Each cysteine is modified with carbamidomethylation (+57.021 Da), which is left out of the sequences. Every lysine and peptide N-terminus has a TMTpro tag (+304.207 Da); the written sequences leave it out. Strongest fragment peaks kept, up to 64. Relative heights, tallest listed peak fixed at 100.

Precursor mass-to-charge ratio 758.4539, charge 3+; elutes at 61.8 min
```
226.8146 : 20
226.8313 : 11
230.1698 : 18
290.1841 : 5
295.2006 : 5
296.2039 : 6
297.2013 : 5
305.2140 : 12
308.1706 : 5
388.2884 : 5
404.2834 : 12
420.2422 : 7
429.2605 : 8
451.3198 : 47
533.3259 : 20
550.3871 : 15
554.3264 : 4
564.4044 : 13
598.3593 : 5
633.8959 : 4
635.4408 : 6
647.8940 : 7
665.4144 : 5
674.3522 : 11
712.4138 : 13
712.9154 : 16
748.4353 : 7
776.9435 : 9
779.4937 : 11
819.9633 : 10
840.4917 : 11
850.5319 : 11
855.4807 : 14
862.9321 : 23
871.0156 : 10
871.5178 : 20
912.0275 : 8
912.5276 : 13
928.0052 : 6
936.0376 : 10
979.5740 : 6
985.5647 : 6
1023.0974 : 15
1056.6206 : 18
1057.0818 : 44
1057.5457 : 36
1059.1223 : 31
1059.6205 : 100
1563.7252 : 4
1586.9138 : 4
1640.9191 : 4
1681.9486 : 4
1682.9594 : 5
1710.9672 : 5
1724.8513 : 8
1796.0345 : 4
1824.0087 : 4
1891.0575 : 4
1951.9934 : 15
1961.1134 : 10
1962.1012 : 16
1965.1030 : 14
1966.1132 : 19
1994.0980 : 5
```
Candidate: VEPARPVAAVEAGSALK
Conf.: 99%
Mods: only the fixed ones
Elemental formula: C89[13C]14H175N23[15N]4O29
Share of listed intensity explained: 33%
Source protein: Outer membrane protein (Bd0883, Q6MPH1)
Organism: Bdellovibrio bacteriovorus
Measured neutral mass: 2272.340 Da
Order taken from the database: P3-R5, P6-A9, G13-S14
Peaks accounted for:
- y1, 451.32
- y2, 564.40
- y3, 635.44
- y5, 779.49
- y6, 850.53
- y7, 979.57
- y15++, 871.02
- b1, 404.28
- b2, 533.33
- b5++, 429.26
- b9++, 598.36
- b10++, 647.89
- b11++, 712.41
- b14++, 819.96
- b15++, 855.48
- b16++, 912.03
- b5-NH3, 840.49
- b8-NH3++, 554.33
- cleaved tag, 305.21
- b11++ 13C, 712.92
- y15++ 13C, 871.52
- b16++ 13C, 912.53

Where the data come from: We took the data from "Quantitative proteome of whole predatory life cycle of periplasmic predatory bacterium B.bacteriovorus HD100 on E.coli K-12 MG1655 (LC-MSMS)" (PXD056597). The sample material stems from Bdellovibrio bacteriovorus HD100. Recorded for this sample: strain: HD100 and K-12 MG1655; material: cell pellet; genotype: wild type; medium: Ca/HEPES buffer. Protease: trypsin. Spectra from Orbitrap Fusion Lumos.